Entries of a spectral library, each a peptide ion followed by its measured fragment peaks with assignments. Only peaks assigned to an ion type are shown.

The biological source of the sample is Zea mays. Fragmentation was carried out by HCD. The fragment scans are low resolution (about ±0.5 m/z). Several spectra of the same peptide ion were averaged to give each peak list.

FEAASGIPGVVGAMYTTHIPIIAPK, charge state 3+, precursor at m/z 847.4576
[135.98,28.0] Y immonium
[147.10,14.4] y(1)
[226.19,14.6] y(2)-H2O
[244.21,51.5] y(2)
[249.19,62.9] a(2)
[277.15,73.6] b(2)
[315.23,28.7] y(3)
[348.20,36.0] b(3)
[638.50,61.1] y(6)
[639.54,16.5] y(6) isotope
[719.60,15.9] y(13)-H2O^2+
[751.64,13.9] y(7)
[806.80,20.4] y(15)^2+
[888.73,13.4] y(8)
[932.93,100.0] y(18)^2+
[989.67,17.8] y(9)
[1061.62,45.2] y(21)^2+
[1090.77,15.2] y(10)
[1253.89,23.8] y(11)
[1287.75,15.3] b(14)
[1384.90,16.1] y(12)
[1512.92,19.3] y(14)
[1513.89,16.8] y(14) isotope
Certainty: secure